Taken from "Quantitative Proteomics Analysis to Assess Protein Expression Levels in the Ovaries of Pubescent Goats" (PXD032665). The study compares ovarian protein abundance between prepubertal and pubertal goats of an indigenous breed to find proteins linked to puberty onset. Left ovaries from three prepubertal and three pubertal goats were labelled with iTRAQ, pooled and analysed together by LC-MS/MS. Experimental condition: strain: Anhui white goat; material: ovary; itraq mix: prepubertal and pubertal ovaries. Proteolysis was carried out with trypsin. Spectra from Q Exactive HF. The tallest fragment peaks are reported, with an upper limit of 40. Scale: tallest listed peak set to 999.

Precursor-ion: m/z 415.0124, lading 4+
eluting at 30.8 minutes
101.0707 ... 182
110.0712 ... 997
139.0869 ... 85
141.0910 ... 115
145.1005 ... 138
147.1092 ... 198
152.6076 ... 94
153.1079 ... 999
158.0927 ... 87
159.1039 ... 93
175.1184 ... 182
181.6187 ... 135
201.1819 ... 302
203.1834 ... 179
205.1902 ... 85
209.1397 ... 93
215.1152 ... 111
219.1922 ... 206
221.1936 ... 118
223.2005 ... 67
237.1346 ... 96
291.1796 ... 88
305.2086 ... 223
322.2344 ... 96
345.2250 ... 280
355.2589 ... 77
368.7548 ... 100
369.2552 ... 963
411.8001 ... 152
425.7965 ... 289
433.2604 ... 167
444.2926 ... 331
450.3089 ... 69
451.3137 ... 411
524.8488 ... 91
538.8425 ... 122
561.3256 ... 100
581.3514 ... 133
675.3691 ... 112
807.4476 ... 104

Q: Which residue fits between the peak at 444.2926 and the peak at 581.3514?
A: gap=137.0588; residue=histidine (H); residue mass=137.0589

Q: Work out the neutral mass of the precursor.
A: M = (m/z − 1.00728) × 4 = 1656.020 Da.

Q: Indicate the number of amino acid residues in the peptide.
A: 9 residues.

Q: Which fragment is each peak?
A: y1 +R at 175.1184 | y3 +LG at 345.2250 | y4 +V at 444.2926 | y5 +H at 581.3514 | y5^2 at 291.1796 | y7 +PE at 807.4476 | b1^2 +(itraq8)-K(itraq8) at 369.2552 | b2^2 +I at 425.7965 | b4^2 +PE at 538.8425 | y1-17 at 158.0927 | y2-17 at 215.1152 | internal-HV-28 at 209.1397 | internal-HV at 237.1346 | H immonium at 110.0712

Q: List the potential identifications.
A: (itraq8)-K(itraq8)IPEHVLGR (confidence 99%)

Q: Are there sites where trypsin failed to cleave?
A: The chain stayed uncut after K1, which makes 1.